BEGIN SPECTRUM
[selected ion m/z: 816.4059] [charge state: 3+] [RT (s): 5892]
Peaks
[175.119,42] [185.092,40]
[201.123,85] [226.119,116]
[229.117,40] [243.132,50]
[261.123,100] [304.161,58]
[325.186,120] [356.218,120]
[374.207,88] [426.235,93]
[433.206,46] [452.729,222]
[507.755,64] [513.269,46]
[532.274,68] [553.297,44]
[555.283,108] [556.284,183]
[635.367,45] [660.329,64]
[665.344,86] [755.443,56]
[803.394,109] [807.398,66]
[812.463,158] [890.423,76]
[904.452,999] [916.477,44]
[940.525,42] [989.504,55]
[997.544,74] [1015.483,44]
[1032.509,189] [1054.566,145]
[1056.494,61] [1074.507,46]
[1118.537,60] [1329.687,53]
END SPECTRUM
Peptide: EVPQVSYLDSPSLQPFQVEER
Certainty: 99%
PTMs: none | Elemental formula: C109H167N27O37 | Calculated monoisotopic mass: 2446.2016 Da | Intensity explained: 65% | Bond coverage: 13 of 20 | Source protein: Zinc finger protein 496 (ZNF496, Q96IT1) | Residues the ladder does not order: E1-V2, P3-V5, S6-Y7, D9-S10, P11-L13
Fragment ions:
175.119 → y1
185.092 → internal-SP
201.123 → a2
226.119 → internal-PQ
229.117 → b2
304.161 → y2
325.186 → internal-VPQ
426.235 → internal-PSLQ
433.206 → y3
452.729 → y7^2
507.755 → y8-H2O^2
532.274 → y4
553.297 → b5
660.329 → y5
665.344 → y11^2
803.394 → b7
807.398 → y6
904.452 → y7
916.477 → b8
1015.483 → y8-NH3
1032.509 → y8
1118.537 → b10
1329.687 → y11

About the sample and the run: Sample source (organism): Homo sapiens. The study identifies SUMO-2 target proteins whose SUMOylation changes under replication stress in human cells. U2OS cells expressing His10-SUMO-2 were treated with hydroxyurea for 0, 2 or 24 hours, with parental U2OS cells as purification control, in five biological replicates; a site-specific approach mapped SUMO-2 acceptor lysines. Sample conditions: strain: U2OS; treatment: hydroxyurea; time: 24 h; extract: His10-SUMO-2 conjugate purification (denaturing). Proteolytic enzyme: trypsin. Peptides were fragmented with HCD.